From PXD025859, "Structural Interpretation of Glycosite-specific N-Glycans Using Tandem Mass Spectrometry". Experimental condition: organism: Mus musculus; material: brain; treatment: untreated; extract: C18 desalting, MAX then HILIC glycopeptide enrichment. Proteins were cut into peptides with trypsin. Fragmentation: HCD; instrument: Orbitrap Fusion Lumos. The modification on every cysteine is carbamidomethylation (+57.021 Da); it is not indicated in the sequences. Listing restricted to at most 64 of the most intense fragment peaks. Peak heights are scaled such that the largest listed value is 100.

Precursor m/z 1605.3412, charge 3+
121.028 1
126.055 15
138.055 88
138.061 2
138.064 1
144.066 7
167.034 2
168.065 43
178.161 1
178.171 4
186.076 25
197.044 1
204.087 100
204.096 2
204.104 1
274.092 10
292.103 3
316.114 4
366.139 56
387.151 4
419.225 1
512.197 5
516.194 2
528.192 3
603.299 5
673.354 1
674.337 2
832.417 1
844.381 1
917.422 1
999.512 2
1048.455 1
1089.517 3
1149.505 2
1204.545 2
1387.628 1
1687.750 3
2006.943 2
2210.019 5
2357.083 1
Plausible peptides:
1) AVISMLNETMNEAPEETK, glycosylated (about 2807 Da of glycan, composition uncertain): 90%
Assignments: [(138.055, "oxonium HexNAc fragment"), (144.066, "oxonium HexNAc fragment"), (168.065, "oxonium HexNAc-2H2O"), (186.076, "oxonium HexNAc-H2O"), (204.087, "oxonium HexNAc"), (366.139, "oxonium HexHexNAc"), (512.197, "oxonium HexHexNAcFuc"), (528.192, "oxonium Hex2HexNAc"), (603.299, "y5"), (674.337, "y6"), (917.422, "y8"), (1048.455, "y9"), (1149.505, "y10"), (1387.628, "b13-NH3"), (2006.943, "Y0"), (2210.019, "Y1")]